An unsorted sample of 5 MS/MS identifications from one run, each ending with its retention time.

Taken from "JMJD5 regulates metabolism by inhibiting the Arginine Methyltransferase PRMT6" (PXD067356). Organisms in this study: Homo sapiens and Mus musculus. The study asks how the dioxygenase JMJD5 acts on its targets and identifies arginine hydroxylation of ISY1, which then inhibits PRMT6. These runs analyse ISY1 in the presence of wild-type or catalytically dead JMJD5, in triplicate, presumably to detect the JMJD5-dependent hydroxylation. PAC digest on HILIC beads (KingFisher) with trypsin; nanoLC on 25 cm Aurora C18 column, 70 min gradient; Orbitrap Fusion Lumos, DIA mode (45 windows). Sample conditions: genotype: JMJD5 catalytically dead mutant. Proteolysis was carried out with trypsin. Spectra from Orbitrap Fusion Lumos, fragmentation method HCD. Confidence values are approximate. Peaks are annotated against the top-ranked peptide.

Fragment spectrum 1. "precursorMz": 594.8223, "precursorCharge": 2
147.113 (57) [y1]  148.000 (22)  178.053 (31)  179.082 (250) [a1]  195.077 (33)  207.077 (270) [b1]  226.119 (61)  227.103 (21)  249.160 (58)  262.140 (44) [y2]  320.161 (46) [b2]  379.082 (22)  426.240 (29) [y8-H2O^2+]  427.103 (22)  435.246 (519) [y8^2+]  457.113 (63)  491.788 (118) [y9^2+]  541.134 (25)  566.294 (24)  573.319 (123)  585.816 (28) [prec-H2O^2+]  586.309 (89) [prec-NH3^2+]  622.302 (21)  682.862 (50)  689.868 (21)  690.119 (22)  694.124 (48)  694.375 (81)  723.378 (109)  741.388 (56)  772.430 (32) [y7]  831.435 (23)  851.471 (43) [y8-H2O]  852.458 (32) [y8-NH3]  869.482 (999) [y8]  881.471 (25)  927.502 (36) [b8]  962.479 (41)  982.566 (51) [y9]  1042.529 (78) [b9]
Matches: {"[Carbamyl]-YIPSRGPLDK": "fairly confident"}
RT (min): 32.5

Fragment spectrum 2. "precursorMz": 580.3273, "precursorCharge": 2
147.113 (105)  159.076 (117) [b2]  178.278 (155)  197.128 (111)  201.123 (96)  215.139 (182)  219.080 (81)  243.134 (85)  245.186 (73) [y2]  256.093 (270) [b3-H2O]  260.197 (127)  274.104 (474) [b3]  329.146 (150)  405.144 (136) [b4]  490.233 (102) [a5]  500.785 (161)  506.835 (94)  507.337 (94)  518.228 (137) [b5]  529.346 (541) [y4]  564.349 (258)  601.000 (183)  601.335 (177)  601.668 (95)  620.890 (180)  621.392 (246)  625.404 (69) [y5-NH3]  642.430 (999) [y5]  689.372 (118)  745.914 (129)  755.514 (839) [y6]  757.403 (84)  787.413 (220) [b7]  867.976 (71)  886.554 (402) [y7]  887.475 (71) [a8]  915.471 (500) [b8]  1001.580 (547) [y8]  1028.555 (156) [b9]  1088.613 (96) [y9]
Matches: {"ASDMLIRQLL": "confident"}
RT (min): 45.5

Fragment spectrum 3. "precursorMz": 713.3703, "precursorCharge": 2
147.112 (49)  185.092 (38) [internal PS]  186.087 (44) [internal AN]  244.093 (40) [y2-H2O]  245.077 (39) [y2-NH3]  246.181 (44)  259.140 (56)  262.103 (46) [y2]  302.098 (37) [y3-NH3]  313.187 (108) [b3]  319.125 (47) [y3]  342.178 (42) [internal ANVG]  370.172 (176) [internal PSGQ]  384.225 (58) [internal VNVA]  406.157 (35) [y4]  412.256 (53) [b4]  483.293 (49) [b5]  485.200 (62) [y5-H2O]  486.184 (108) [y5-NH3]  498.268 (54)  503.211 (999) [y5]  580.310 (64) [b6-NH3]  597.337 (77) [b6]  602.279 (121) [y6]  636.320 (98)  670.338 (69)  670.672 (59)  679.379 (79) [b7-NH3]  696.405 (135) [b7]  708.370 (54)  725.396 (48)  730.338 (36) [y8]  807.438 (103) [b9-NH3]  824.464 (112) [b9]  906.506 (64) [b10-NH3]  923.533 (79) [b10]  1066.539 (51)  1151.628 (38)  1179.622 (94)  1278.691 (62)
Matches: {"VVNVANVGAVPSGQD": "confident"}
RT (min): 33.7

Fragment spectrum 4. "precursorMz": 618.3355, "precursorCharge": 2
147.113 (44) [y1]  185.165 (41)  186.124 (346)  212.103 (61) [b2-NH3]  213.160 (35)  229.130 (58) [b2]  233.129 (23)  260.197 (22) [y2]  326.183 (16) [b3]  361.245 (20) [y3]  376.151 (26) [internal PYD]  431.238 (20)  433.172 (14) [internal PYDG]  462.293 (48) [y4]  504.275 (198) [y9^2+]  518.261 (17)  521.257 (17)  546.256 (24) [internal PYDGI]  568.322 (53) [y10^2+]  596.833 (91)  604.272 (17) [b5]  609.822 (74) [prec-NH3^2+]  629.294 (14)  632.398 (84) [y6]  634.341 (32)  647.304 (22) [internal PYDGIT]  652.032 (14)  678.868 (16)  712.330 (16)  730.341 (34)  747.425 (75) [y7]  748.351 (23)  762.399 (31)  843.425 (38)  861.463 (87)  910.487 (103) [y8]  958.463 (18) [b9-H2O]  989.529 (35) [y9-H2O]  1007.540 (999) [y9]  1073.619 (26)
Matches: {"[Carbamyl]-GKPYDGITTIK": "fairly confident"}
RT (min): 30.1

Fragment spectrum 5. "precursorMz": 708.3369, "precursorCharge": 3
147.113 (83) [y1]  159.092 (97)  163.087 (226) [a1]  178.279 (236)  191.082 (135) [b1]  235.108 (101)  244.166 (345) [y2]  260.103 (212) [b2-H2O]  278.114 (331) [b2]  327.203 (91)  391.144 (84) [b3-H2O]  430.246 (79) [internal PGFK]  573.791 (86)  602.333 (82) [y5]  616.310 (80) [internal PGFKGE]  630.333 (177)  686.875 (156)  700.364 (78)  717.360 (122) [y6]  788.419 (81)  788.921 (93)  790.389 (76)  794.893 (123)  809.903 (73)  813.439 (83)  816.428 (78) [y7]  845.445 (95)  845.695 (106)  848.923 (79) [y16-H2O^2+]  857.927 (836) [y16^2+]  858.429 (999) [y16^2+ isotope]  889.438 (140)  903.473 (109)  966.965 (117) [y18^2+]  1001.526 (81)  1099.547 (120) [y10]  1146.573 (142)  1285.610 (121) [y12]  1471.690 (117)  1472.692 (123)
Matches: {"[Carbamyl]-FSMPGFKGEGPEVDMNLPK": "fairly confident"}
RT (min): 47.8